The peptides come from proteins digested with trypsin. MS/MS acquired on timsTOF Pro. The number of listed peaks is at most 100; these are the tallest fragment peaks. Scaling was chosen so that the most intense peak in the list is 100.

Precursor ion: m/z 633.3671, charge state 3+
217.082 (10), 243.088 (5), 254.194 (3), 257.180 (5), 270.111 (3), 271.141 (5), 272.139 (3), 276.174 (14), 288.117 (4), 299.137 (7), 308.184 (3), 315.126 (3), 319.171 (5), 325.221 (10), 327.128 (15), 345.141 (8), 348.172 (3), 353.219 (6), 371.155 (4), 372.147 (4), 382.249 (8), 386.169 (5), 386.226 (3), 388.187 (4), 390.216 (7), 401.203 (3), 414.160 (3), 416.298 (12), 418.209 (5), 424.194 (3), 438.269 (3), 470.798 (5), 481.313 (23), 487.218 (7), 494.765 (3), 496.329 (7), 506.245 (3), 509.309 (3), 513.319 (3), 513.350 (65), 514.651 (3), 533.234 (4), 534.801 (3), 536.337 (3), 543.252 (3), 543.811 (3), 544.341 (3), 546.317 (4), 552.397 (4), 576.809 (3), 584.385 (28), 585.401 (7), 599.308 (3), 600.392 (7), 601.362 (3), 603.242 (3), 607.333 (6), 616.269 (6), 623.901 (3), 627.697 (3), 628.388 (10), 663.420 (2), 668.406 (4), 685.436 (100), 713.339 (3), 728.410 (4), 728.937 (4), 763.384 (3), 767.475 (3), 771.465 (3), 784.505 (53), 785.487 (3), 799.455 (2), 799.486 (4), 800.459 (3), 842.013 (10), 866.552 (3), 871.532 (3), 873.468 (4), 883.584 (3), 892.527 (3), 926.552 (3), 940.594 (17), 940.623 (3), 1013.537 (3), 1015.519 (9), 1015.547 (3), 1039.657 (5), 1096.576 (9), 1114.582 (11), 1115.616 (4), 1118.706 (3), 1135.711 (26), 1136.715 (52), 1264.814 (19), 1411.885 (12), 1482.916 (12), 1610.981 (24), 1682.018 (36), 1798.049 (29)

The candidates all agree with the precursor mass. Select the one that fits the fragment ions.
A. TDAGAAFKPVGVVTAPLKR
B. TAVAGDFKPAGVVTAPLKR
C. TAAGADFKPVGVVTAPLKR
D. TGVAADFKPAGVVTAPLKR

A, peptide TDAGAAFKPVGVVTAPLKR.

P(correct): 99%
What each peak is:
- 217.082: b2
- 257.180: y4^2
- 270.111: b3-H2O
- 271.141: internal AGAA
- 288.117: b3
- 325.221: internal KPV
- 327.128: b4-H2O
- 345.141: b4
- 353.219: internal PVGV
- 416.298: y3
- 470.798: y9^2
- 487.218: b6
- 496.329: y4-NH3
- 513.350: y4
- 584.385: y5
- 607.333: b13^2
- 616.269: b7-H2O
- 623.901: y12-H2O^2
- 627.697: p-NH3^3
- 668.406: y6-NH3
- 685.436: y6
- 767.475: y7-NH3
- 784.505: y7
- 866.552: y8-NH3
- 940.594: y9
- 1015.519: b11
- 1039.657: y10
- 1096.576: b12-H2O
- 1114.582: b12
- 1118.706: y11-H2O
- 1136.715: y11
- 1264.814: y12
- 1411.885: y13
- 1482.916: y14
- 1610.981: y16
- 1682.018: y17